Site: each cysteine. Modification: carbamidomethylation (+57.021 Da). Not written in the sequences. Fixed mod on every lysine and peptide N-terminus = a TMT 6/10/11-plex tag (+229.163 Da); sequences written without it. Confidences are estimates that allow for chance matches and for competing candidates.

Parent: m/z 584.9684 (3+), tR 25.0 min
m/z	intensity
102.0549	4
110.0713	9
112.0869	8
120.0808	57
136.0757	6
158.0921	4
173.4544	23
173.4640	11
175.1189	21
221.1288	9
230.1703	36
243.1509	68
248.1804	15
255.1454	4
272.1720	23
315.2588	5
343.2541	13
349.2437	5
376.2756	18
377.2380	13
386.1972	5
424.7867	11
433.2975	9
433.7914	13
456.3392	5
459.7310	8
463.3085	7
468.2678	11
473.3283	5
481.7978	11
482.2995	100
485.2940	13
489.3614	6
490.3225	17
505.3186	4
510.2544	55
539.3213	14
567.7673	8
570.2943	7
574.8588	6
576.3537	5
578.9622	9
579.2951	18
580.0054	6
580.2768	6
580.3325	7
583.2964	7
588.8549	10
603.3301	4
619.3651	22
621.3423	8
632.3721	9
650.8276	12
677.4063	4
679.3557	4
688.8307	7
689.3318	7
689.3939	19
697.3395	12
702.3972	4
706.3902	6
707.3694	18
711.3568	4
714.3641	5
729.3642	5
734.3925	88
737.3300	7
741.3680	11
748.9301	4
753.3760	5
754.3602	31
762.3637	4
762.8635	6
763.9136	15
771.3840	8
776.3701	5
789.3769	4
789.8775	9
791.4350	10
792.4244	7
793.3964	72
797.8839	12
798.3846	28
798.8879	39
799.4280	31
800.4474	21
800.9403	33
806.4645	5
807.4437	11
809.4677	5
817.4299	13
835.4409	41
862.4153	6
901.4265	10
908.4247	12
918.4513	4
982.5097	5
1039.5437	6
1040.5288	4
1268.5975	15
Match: FLEDTFGNDGRPR
Confidence: 0.99
Matched intensity: 47%
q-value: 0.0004
Precursor neutral mass: 1751.883 Da
Order not shown by the fragments: N8-D9, G10-R11
Labelled peaks:
102.0549  imm E
112.0869  imm R-NH3
120.0808  imm F
158.0921  y1-NH3
175.1189  y1
230.1703  whole tag
243.1509  y4++
255.1454  y2-NH3
272.1720  y2
349.2437  a1
377.2380  b1
386.1972  y7++
459.7310  y8++
468.2678  y4-NH3
485.2940  y4
490.3225  b2
510.2544  y9++
567.7673  y10++
578.9622  p-H2O+++
579.2951  p-NH3+++
583.2964  y5-NH3
619.3651  b3
688.8307  y12++
689.3318  y12++ 13C
697.3395  y6-NH3
714.3641  y6
734.3925  b4
741.3680  b11++
753.3760  y7-H2O
754.3602  y7-NH3
771.3840  y7
807.4437  a5
817.4299  b5-H2O
835.4409  b5
901.4265  y8-NH3
918.4513  y8
982.5097  b6
1268.5975  b9

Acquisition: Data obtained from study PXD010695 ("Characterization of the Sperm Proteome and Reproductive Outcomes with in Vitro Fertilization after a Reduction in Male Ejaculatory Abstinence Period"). Organism: Homo sapiens. Recorded for this sample: material: sperm from semen; clinical group: normal. The digestion used trypsin. Recorded with HCD fragmentation (instrument: Orbitrap Fusion).